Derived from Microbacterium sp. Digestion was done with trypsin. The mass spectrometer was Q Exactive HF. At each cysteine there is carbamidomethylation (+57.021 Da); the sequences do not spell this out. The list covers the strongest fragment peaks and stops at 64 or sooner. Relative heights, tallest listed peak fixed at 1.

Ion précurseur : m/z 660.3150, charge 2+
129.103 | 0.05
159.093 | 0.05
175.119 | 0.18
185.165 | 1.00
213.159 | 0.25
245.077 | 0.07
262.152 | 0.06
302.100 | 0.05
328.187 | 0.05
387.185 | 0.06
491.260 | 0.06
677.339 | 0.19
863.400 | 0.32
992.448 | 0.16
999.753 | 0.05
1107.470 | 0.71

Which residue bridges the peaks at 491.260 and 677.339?
That is a gap of 186.079, so it matches tryptophan (W) (residue mass 186.079).

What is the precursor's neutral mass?
It is 1318.615 Da, since (m/z − 1.00728) × 2 gives that value.

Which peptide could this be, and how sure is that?
- LVDEGEWQTSR - 0.99

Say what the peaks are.
imm. W 159.09
y1 175.12
a2 185.17
b2 213.16
internal DE 245.08
y2 262.15
internal DEG 302.10
b3 328.19
y4 491.26
y5 677.34
y7 863.40
y8 992.45
y9 1107.47

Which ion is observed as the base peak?
The identity of the m/z 185.165 peak is a2: the first 2 residues (LV), charge 1+, minus CO.

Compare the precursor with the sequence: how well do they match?
Compared with the calculated m/z (660.3149), the error amounts to +0.1 ppm.

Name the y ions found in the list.
y1, y2, y4, y5, y7, y8 and y9.

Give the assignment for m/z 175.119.
m/z 175.119 = y1; the last residue (R), charge 1+.